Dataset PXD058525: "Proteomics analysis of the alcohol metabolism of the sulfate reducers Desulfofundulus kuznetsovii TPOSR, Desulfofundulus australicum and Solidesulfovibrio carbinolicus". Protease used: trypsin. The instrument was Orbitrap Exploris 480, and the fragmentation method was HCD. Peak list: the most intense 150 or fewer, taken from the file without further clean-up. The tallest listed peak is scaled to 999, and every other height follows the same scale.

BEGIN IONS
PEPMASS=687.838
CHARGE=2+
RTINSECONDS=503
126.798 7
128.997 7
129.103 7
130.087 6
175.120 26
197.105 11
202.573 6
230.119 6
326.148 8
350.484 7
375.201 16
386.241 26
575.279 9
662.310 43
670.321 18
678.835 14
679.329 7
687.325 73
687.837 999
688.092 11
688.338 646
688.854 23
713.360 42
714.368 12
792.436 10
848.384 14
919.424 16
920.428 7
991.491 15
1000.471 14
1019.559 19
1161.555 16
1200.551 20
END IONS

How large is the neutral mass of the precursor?
The expression (m/z − 1.00728) × 2 evaluates to 1373.661 Da.

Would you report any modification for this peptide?
Nope.

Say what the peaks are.
175.120 y1 +R | 375.201 y3 +AE | 575.279 y5 +AE | 662.310 y6 +S | 848.384 y8 +AD | 919.424 y9 +A | 1161.555 y11 +EL | 713.360 b7 | 1000.471 b10 +SAE | 1200.551 b12 +AE | 197.105 b2-NH3 | 326.148 b3-NH3 | 678.835 parent-H2O++ | 687.837 parent++ | 688.338 parent++ 13C | 714.368 b7 13C | 920.428 y9 13C

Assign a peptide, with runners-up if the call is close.
1. GRELAADSAEAER (99%)